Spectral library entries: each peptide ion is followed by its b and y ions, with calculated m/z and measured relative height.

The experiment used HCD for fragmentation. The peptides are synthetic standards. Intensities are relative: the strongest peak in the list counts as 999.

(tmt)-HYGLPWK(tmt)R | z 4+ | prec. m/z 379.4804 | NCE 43
367.229(999) [b1+]
175.119(390) [y1+]
408.258(350) [y4++]
184.118(180) [b1++]
359.732(140) [y3++]
587.314(130) [b3+]
294.161(120) [b3++]
530.292(80) [b2+]
493.311(70) [y6++]
265.650(60) [b2++]
266.692(50) [y2++]
464.800(20) [y5++]
815.509(20) [y4+]
272.508(10) [y4+++]
574.843(10) [y7++]

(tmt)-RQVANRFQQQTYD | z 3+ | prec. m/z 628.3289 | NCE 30
793.939(999) [b11++]
743.415(638) [b10++]
297.108(513) [y2+]
679.386(277) [b9++]
875.471(180) [b12++]
134.045(153) [y1+]
615.357(153) [b8++]
477.793(125) [b6++]
551.328(69) [b7++]
398.156(55) [y3+]
257.669(42) [b2++]
193.639(28) [b1++]
386.271(28) [b1+]
526.214(28) [y4+]

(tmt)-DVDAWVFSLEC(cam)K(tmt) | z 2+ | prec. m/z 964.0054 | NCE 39
559.292(999) [b3+]
345.197(719) [b1+]
630.330(480) [b4+]
536.306(370) [y2+]
816.409(360) [b5+]
376.276(290) [y1+]
1012.534(220) [y6+]
915.477(210) [b6+]
444.266(180) [b2+]
665.349(180) [y3+]
865.465(180) [y5+]
1111.602(110) [y7+]
778.433(90) [y4+]
1062.546(80) [b7+]
1149.578(50) [b8+]
1297.681(40) [y8+]
1368.718(40) [y9+]
1391.704(10) [b10+]
1483.745(10) [y10+]

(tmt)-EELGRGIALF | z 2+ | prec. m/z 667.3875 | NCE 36
528.306(999) [b8++]
584.848(688) [b9++]
488.255(590) [b2+]
658.361(590) [b4+]
846.520(491) [y8+]
975.562(442) [y9+]
359.213(426) [b1+]
407.735(410) [b5++]
601.339(410) [b3+]
166.086(344) [y1+]
279.170(295) [y2+]
492.787(295) [b7++]
436.245(279) [b6++]
733.436(197) [y7+]
1055.605(131) [b8+]
676.414(115) [y6+]
984.568(115) [b7+]
520.313(49) [y5+]
814.462(49) [b5+]
871.484(33) [b6+]